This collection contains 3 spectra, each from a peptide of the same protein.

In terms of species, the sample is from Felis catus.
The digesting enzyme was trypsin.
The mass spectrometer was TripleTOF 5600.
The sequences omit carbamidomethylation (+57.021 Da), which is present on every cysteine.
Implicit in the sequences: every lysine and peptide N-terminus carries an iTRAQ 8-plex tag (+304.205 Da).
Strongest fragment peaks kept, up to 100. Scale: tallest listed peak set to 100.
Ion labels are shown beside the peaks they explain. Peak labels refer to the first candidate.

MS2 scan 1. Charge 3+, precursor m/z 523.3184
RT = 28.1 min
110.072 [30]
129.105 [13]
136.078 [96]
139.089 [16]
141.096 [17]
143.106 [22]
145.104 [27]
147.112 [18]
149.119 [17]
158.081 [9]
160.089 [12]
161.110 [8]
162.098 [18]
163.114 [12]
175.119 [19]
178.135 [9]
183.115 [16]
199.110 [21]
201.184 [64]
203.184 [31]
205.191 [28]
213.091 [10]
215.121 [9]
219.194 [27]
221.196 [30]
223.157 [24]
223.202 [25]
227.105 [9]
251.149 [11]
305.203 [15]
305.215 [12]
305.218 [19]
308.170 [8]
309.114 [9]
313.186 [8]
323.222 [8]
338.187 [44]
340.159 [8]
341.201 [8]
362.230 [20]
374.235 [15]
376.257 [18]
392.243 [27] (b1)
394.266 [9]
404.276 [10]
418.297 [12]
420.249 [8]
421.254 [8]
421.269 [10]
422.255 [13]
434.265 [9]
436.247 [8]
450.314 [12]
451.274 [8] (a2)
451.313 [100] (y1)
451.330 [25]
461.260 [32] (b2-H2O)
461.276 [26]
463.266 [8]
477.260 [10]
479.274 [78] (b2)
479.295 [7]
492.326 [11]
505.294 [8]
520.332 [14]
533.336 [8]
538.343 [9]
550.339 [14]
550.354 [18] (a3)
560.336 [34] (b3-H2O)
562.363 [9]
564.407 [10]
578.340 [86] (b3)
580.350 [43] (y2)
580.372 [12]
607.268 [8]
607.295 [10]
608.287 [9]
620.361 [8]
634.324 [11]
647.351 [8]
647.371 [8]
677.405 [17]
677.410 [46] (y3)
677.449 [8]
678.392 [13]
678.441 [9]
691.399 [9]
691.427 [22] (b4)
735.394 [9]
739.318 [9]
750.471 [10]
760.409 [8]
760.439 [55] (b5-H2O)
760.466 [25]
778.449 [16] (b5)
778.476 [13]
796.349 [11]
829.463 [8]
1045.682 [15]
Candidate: SSVISIPEK, high

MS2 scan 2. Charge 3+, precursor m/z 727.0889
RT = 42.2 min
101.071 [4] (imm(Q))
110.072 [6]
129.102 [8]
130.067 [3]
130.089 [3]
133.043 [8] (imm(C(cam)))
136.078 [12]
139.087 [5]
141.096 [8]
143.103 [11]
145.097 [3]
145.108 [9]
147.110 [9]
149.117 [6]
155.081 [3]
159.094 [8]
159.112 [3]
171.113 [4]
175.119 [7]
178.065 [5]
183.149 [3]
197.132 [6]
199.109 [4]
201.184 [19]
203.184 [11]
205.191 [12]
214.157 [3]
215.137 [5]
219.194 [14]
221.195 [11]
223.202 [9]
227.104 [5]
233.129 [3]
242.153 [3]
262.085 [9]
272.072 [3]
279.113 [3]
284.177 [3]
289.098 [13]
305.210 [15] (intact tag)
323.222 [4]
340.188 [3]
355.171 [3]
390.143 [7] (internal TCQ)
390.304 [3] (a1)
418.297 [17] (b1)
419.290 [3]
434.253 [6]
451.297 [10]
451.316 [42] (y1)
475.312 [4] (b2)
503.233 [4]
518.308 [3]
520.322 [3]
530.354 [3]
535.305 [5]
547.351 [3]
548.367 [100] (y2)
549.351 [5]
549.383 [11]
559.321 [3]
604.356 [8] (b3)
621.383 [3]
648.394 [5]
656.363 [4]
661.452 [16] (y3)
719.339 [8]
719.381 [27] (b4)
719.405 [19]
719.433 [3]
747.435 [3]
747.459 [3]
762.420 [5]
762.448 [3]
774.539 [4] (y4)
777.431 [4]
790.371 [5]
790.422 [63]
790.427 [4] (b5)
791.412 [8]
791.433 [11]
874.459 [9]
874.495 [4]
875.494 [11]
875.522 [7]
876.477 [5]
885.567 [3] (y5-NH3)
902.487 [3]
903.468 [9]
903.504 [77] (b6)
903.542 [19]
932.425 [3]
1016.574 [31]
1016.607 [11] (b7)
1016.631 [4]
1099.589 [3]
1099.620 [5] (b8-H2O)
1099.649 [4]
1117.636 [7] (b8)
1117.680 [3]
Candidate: IGEDALLTCQILPK, high

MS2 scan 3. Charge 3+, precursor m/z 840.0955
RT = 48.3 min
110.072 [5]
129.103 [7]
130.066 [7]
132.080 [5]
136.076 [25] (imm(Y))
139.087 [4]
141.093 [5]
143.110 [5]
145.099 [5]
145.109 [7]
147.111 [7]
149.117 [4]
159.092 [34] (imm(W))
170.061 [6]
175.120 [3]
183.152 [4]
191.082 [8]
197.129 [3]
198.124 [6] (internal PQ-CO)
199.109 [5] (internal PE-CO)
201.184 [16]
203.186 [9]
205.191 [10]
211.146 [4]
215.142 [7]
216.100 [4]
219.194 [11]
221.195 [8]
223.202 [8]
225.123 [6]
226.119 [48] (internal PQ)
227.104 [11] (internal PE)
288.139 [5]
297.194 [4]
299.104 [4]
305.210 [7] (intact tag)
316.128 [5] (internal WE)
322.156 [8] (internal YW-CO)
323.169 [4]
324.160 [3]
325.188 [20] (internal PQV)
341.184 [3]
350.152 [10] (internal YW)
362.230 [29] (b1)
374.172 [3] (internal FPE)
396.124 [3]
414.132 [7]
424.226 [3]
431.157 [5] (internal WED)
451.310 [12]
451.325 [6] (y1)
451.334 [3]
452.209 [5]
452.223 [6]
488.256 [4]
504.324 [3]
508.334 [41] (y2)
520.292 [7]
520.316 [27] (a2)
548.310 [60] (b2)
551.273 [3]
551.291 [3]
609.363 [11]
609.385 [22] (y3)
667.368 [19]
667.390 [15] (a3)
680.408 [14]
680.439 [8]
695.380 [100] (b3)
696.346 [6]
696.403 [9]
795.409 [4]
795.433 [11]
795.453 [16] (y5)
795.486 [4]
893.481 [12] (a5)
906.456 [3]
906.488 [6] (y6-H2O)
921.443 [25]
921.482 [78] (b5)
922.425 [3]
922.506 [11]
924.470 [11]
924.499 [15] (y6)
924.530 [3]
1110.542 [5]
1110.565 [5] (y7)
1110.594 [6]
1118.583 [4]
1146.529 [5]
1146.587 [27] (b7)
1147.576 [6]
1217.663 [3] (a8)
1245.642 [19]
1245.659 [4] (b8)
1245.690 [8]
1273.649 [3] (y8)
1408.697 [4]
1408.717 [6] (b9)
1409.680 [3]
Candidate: GWFPEPQVYWEDATGK, high

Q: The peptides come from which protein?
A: Ig-like domain-containing protein (BTNL2, A0ABI7Z6G8).

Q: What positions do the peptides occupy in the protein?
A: IGEDALLTCQILPK (42-55), GWFPEPQVYWEDATGK (168-183), SSVISIPEK (230-238).

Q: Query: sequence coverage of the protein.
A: 39 of 487 amino acid residues (8%).